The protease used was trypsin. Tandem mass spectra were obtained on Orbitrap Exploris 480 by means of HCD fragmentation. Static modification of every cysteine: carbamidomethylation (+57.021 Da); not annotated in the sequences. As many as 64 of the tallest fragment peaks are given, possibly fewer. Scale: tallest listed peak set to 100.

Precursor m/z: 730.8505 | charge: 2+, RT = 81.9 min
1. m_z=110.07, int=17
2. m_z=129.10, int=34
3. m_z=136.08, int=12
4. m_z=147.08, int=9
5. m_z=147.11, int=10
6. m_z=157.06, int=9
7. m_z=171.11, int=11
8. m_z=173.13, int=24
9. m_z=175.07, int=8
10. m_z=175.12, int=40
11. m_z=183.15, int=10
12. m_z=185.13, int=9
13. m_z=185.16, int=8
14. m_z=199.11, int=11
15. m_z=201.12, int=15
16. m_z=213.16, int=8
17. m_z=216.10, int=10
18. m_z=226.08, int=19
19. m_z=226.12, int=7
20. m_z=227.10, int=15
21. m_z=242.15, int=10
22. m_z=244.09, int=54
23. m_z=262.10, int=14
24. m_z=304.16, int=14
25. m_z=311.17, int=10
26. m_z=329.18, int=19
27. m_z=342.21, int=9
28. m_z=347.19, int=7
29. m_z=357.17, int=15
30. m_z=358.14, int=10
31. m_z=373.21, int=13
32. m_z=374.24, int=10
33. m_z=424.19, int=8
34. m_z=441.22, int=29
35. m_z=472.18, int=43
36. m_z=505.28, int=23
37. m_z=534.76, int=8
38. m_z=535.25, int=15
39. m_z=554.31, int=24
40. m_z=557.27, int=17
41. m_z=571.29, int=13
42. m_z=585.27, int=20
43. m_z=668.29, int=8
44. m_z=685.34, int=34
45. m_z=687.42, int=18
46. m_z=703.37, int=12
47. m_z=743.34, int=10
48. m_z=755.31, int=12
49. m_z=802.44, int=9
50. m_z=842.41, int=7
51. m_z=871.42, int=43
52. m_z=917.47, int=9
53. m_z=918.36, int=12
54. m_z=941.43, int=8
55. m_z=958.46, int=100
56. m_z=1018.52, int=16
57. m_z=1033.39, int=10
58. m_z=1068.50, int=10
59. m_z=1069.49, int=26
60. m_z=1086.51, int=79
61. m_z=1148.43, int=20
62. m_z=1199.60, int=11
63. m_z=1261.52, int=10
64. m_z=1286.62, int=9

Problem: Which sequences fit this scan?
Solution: SSSIQSWMLHER [0.99]

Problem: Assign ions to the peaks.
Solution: 110.07: Imm-H; 147.08: a2+; 157.06: b2-H2O+; 173.13: internal SI-CO; 175.07: b2+; 175.12: y1+; 201.12: internal SI; 216.10: internal QS; 242.15: internal IQ; 244.09: b3-H2O+; 262.10: b3+; 304.16: y2+; 311.17: internal SIQ-H2O; 329.18: internal SIQ; 357.17: b4-H2O+; 424.19: y3-NH3+; 441.22: y3+; 534.76: y8-H2O++; 535.25: y8-NH3++; 554.31: y4+; 685.34: y5+; 871.42: y6+; 941.43: y7-NH3+; 958.46: y7+; 1068.50: y8-H2O+; 1069.49: y8-NH3+; 1086.51: y8+; 1199.60: y9+; 1286.62: y10+

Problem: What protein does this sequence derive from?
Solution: Ott protein (Ott, Q62012), residues 357 to 368; the same sequence is also encoded elsewhere (other genes: 13).